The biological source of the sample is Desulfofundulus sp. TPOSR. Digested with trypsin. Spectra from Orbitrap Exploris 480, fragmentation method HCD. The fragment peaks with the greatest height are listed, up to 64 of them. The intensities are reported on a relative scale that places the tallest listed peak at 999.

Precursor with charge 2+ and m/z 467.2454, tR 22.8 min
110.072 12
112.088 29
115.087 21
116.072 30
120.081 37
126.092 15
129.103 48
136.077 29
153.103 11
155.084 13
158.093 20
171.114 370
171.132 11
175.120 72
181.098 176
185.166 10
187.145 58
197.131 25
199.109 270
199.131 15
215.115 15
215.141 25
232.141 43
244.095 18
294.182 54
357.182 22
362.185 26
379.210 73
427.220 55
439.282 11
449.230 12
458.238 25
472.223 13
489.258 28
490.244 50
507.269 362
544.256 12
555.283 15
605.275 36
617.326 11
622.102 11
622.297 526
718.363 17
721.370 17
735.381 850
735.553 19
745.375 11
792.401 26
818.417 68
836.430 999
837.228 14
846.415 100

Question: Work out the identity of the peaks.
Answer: y1+ (175.120); y2+ (232.141); y3+ (379.210); y4+ (507.269); y5+ (622.297); y6+ (735.381); y7+ (836.430); b2+ (199.109); b4+ (427.220); b5+ (555.283); y1-NH3+ (158.093); y2-NH3+ (215.115); y3-NH3+ (362.185); y4-H2O+ (489.258); y4-NH3+ (490.244); y5-NH3+ (605.275); y7-H2O+ (818.417); b2-H2O+ (181.098); b3-H2O+ (294.182); a2+ (171.114); precursor-H2O++ (458.238); internal TL-CO (187.145); internal TL-H2O (197.131); internal TL (215.141); internal DQ (244.095); imm. R-NH3 (112.088); imm. F (120.081)

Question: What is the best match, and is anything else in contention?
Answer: PTLDQFGR, 0.99

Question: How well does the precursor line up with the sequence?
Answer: With a calculated m/z of 467.2431, the error comes to +5.0 ppm.

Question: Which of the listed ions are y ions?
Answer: y1, y2, y3, y4, y5, y6 and y7.